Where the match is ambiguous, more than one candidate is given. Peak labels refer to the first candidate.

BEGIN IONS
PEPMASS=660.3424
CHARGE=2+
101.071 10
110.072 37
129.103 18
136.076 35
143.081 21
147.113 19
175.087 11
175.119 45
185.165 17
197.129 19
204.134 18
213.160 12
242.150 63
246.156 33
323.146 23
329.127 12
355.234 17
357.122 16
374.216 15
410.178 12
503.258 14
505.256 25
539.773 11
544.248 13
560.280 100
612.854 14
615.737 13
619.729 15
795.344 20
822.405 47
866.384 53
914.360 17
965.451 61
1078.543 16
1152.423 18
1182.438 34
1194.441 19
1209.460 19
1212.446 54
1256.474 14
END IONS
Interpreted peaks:
y1 +K	147.113
y4 +YAM(+31.99)	544.248
y6 +NH	795.344
y7 +A	866.384
y8 +V	965.451
y9 +I	1078.543
y9^2+	539.773
b2 +AA	143.081
b3 +V	242.150
b4 +I	355.234
y1-H2O	129.103
int. ANH	323.146
immonium H	110.072
immonium Y	136.076
Best candidate: AAVIVANHYAM(+31.99)K [90%]
Molecular formula: C58H94N16O17S; Monoisotopic mass: 1318.6704 Da; Mass error: -0.1 ppm; Intensity explained: 40%; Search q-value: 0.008; Protein match: Variant surface glycoprotein MITAT 1.2 (P26332); Protein's organism: Trypanosoma brucei; Measured neutral mass: 1318.670 Da; Order not fixed by the main ion series: N7-H8, Y9-M11

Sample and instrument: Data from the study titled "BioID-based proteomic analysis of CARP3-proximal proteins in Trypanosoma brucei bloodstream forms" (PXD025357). organism=Trypanosoma brucei. Sample conditions: material: cells; time: bloodstream form. Cleavage enzyme: trypsin. Run on Q Exactive. Where isotope peaks gave a fragment's charge, it was converted to its singly charged m/z.